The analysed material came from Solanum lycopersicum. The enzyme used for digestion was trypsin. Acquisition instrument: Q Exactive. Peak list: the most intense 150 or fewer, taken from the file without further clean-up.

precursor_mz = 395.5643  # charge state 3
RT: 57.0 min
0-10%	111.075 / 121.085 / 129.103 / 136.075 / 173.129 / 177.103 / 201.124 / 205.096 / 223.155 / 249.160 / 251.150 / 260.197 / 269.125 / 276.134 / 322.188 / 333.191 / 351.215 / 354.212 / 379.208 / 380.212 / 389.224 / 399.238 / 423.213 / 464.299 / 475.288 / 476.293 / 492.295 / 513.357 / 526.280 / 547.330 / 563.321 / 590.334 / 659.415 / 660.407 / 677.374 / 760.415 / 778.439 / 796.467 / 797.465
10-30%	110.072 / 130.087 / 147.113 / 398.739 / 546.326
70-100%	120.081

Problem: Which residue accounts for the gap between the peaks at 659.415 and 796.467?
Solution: Delta = 137.052; match: histidine (H) (residue mass 137.059).

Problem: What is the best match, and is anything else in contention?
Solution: FGALHIAGGTIK
Match probability: 0.99
Close rivals: none close

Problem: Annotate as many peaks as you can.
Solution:
110.072  imm. H
111.075  imm. H 13C
120.081  imm. F
121.085  imm. F 13C
129.103  y1-18
130.087  y1-17
147.113  y1
177.103  a2
201.124  y4-17^2
205.096  b2
223.155  int. LH-28
251.150  int. LH
260.197  y2
276.134  b3
322.188  int. ALH
379.208  int. GALH
380.212  int. GALH 13C
389.224  b4
398.739  y8^2
399.238  y8^2 13C
475.288  y5
476.293  y5 13C
526.280  b5
546.326  y6
547.330  y6 13C
659.415  y7
796.467  y8
797.465  y8 13C

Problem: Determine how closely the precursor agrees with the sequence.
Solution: Calc. m/z 395.5644, error -0.2 ppm.

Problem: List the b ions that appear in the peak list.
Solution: b2, b3, b4 and b5.